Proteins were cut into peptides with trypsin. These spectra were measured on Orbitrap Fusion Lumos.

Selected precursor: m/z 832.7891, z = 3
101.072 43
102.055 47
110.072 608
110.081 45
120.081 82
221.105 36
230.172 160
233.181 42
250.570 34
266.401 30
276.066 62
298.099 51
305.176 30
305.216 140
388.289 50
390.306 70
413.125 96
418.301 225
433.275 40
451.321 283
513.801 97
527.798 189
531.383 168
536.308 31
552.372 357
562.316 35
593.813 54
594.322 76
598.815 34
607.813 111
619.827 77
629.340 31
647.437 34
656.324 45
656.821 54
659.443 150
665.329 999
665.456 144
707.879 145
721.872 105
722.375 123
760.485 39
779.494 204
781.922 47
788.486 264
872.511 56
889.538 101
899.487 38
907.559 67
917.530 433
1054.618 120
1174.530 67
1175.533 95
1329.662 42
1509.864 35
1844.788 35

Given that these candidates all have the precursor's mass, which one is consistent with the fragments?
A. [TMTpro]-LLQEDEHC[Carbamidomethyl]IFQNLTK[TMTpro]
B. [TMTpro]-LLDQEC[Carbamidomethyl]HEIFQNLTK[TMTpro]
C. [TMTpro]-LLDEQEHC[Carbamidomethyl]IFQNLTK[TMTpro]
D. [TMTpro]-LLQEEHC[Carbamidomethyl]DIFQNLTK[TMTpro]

[TMTpro]-LLQEEHC[Carbamidomethyl]DIFQNLTK[TMTpro], listed as D.

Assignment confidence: 0.99
Fragment annotation: 101.072 is immonium Q; 102.055 is immonium E; 110.072 is immonium H; 120.081 is immonium F; 276.066 is C[Carbamidomethyl]D internal; 298.099 is HC[Carbamidomethyl] internal; 305.216 is tag ion; 390.306 is a1; 413.125 is HC[Carbamidomethyl]D internal; 418.301 is b1; 451.321 is y1; 527.798 is b6^2; 531.383 is b2; 552.372 is y2; 598.815 is b7-H2O^2; 607.813 is b7^2; 647.437 is y3-H2O; 656.324 is b8-H2O^2; 656.821 is b8-NH3^2; 659.443 is b3; 665.329 is b8^2; 665.456 is y3; 721.872 is b9^2; 722.375 is b9^2 13C; 779.494 is y4; 788.486 is b4; 889.538 is y5-H2O; 907.559 is y5; 917.530 is b5; 1054.618 is y6; 1329.662 is b8